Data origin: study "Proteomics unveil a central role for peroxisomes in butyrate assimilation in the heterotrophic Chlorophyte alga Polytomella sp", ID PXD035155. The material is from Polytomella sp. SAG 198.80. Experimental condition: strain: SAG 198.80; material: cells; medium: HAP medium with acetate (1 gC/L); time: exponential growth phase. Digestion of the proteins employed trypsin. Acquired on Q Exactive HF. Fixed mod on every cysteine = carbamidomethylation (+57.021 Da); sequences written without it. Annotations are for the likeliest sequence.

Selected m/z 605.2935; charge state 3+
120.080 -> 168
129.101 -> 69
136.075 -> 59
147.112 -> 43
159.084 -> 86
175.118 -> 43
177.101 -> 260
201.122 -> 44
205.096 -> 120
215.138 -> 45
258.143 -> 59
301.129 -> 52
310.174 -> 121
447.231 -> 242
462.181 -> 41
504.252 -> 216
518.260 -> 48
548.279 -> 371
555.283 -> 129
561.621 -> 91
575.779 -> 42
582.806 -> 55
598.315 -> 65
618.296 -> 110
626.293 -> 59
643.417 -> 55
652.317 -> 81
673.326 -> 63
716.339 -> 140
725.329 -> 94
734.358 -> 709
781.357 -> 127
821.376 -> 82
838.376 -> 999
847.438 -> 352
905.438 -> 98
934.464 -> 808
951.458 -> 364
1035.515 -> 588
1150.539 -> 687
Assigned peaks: {"y1 +K": 147.11, "y2 +Y": 310.17, "y3 +H": 447.23, "y4 +T": 548.28, "y5 +W": 734.36, "y6 +L": 847.44, "y7 +S": 934.46, "y8 +T": 1035.52, "y8(2+)": 518.26, "y9 +D": 1150.54, "y9(2+)": 575.78, "y10(2+) +T": 626.29, "b2 +GF": 205.10, "y1-H2O": 129.10, "y5-H2O": 716.34, "a2": 177.10, "internal SL": 201.12, "internal LT": 215.14, "internal HY": 301.13, "imm F": 120.08, "imm Y": 136.08}
Peptide call: GFLTGSTDTSLWTHYK
Match probability: 0.99
Molecular formula: C83H120N20O26; Calculated monoisotopic mass: 1812.8683 Da; Matched intensity: 64%; Bond coverage: 11 of 15; Residues whose order the peaks leave open: G1-F2, L3-S6